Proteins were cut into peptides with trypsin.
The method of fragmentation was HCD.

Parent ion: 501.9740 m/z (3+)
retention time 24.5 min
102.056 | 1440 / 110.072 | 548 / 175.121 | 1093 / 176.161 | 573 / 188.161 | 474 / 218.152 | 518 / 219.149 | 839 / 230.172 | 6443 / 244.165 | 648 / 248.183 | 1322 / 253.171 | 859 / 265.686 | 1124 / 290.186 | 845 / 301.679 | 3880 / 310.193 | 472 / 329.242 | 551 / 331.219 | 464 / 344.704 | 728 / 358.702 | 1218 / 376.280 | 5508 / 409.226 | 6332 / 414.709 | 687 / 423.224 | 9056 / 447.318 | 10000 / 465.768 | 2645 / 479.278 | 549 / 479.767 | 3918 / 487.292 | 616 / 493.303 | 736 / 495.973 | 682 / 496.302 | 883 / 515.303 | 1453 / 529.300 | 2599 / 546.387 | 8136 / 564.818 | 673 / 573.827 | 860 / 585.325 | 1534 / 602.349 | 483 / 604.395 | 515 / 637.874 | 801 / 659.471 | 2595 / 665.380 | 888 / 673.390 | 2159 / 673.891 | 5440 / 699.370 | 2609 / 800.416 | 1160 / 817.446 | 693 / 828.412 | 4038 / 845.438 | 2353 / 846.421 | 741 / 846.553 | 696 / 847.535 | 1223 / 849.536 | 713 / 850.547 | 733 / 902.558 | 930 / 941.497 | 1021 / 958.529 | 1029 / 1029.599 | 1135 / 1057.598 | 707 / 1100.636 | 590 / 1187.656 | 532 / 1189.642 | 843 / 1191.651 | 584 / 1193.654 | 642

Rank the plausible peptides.
[+229.1629]-TRDNEIVAK[+229.1629] (secure)

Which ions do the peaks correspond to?
376.280 = y1 +K[+229.1629] | 447.318 = y2 +A | 546.387 = y3 +V | 659.471 = y4 +I | 902.558 = y6 +NE | 331.219 = b1 +[+229.1629]-T | 244.165 = b2(2+) +R | 602.349 = b3 +D | 301.679 = b3(2+) | 358.702 = b4(2+) +N | 845.438 = b5 +E | 423.224 = b5(2+) | 958.529 = b6 +I | 479.767 = b6(2+) | 1057.598 = b7 +V | 529.300 = b7(2+) | 564.818 = b8(2+) +A | 585.325 = b3-NH3 | 699.370 = b4-NH3 | 828.412 = b5-NH3 | 414.709 = b5-NH3(2+) | 941.497 = b6-NH3 | 817.446 = a5 | 1029.599 = a7 | 495.973 = precursor-H2O(3+) | 496.302 = precursor-NH3(3+) | 102.056 = imm. E | 230.172 = cleaved tag

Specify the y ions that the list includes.
y1, y2, y3, y4 and y6.

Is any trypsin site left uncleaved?
Yes; the enzyme missed 1, after R2.

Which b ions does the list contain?
b1, b2, b3, b4, b5, b6, b7 and b8.